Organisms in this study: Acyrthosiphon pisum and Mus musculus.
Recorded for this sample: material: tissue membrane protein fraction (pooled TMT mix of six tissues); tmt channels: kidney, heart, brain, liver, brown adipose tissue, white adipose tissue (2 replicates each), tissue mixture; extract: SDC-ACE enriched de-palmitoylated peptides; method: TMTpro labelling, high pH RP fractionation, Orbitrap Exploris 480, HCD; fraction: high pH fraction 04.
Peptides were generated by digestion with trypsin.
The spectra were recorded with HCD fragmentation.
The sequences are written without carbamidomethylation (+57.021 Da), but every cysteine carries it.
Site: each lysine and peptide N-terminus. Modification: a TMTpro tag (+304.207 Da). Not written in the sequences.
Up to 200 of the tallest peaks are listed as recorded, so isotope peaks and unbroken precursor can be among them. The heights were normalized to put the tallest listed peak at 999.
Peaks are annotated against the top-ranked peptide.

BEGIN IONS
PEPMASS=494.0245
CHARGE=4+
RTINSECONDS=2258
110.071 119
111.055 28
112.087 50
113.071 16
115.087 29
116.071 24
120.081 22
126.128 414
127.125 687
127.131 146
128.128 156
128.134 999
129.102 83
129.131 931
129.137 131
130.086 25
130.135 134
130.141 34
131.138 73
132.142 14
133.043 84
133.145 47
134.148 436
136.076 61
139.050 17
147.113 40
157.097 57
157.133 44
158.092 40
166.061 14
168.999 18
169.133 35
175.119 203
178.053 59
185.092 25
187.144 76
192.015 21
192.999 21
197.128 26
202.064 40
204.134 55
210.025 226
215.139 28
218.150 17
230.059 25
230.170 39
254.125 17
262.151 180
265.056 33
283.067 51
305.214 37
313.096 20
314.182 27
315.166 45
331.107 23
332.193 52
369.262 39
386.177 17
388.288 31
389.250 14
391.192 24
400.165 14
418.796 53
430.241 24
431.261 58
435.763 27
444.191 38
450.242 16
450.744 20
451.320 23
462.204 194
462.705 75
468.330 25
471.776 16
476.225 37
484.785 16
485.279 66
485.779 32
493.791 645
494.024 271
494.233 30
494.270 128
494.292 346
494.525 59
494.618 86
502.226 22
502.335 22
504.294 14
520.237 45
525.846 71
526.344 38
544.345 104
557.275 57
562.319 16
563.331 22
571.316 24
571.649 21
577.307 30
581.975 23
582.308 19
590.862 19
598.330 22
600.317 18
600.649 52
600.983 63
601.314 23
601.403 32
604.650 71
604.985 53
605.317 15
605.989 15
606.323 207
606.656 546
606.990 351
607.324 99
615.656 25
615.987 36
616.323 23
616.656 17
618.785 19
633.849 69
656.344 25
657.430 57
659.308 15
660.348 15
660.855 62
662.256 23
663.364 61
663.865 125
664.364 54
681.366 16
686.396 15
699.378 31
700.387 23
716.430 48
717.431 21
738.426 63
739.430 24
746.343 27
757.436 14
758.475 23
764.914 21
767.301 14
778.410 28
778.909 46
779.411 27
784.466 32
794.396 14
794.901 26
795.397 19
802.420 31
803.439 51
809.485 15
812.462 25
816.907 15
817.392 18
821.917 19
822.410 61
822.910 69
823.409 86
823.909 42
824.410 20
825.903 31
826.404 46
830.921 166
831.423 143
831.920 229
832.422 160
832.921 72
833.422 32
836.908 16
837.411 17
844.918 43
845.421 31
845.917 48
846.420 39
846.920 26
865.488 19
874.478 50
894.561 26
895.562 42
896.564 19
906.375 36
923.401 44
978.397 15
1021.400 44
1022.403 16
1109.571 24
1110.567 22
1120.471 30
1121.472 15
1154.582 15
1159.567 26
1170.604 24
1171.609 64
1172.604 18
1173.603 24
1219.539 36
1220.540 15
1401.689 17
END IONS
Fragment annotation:
  175.119 y1 +R
  262.151 y2 +S
  391.192 y3 +E
  520.237 y4 +E
  923.401 y7 +CSR
  462.204 y7++
  618.785 y10++ +VVD
  369.262 b1++ +K
  418.796 b2++ +V
  468.330 b3++ +V
  525.846 b4++ +D
  571.316 b9+++
  158.092 y1-NH3
  502.226 y4-H2O
  659.308 y5-NH3
  746.343 y6-NH3
  906.375 y7-NH3
  1021.400 y8-NH3
  1120.471 y9-NH3
  1219.539 y10-NH3
  494.024 parent++++
  112.087 R-NH3 immonium
  133.043 C(cam) immonium
  305.214 intact tag
  126.128 reporter ion
  127.125 reporter ion
  127.131 reporter ion
  128.128 reporter ion
  128.134 reporter ion
  129.131 reporter ion
  129.137 reporter ion
  130.135 reporter ion
  130.141 reporter ion
  131.138 reporter ion
  132.142 reporter ion
  133.145 reporter ion
  134.148 reporter ion
  462.705 y7++ M+1
  494.270 parent++++ M+1
  494.525 parent++++ M+2
  526.344 b4++ M+1
  571.649 b9+++ M+1
  1022.403 y8-NH3 M+1
  1121.472 y9-NH3 M+1
  1220.540 y10-NH3 M+1
Candidate: KVVDCSREESR, 0.99
PTMs: only the fixed ones | Formula: C69[13C]14H143N21[15N]4O27S | Cleavages seen: 8 of 10 | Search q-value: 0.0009 | Neutral mass: 1972.069 Da